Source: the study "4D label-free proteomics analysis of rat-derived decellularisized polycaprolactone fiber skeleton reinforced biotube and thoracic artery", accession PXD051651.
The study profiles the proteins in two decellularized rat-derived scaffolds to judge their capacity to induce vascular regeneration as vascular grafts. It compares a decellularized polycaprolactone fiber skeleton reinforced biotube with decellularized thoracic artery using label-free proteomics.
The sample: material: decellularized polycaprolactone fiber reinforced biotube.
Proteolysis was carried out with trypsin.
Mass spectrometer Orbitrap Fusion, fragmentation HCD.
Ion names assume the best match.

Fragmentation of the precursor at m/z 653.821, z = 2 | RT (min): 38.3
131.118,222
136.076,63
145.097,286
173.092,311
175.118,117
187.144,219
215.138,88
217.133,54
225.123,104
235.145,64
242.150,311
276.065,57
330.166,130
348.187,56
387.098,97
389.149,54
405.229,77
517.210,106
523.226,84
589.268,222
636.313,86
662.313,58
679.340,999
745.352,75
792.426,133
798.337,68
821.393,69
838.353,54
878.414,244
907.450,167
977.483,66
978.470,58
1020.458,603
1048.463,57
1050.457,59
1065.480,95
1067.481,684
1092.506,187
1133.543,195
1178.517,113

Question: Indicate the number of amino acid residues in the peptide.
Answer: Residues: 12.

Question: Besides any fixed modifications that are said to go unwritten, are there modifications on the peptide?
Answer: Yes, list carbamidomethylation on C11.

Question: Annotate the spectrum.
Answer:
175.12	y1+
187.14	a2+
215.14	b2+
330.17	b3+
523.23	y4+
636.31	y5+
821.39	y7+
878.41	y8+
977.48	y9+
1092.51	y10+

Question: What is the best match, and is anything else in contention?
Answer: TLDVGNALSTC(cam)R
Confidence: 90%
Further peaks fit a co-eluting peptide: IQC(cam)DIPSFNSK (2+, m/z 654.82): b2+ 242.15, y3+ 348.19, b4+ 517.21, y6+ 679.34, y7+ 792.43, y8+ 907.45, y9+ 1067.48